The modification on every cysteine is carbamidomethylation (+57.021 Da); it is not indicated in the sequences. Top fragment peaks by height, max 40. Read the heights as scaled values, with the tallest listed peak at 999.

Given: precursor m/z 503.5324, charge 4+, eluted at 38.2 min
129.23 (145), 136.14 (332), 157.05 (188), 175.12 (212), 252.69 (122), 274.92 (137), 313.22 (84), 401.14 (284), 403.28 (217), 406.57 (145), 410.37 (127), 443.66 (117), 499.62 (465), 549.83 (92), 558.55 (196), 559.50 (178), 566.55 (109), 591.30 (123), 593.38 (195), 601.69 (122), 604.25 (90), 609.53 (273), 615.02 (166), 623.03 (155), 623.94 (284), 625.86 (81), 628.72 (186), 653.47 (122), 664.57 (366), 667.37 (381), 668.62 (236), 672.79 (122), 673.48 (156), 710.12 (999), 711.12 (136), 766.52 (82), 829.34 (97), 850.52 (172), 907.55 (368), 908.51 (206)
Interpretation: KLLTHPDRNGIVYTLDR
Reliability: high, 99%
Chemical formula: C89H147N27O26
Theoretical neutral mass: 2010.1011 Da
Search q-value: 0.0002
Precursor neutral mass: 2010.100 Da
What each peak is: 710.12 y12^2; 667.37 y5; 136.14 imm(Y); 403.28 y3; 175.12 y1; 593.38 b5; 157.05 y1-18; 672.79 b12^2; 252.69 y4^2; 829.34 y14^2; 604.25 y10^2; 766.52 y6

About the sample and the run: Source species: Methylorubrum extorquens PA1. Sample conditions: strain: PA1; material: bacterial cells. Proteolytic enzyme: trypsin. Measured on Orbitrap Fusion (HCD). Fragment tolerance: 0.5 m/z.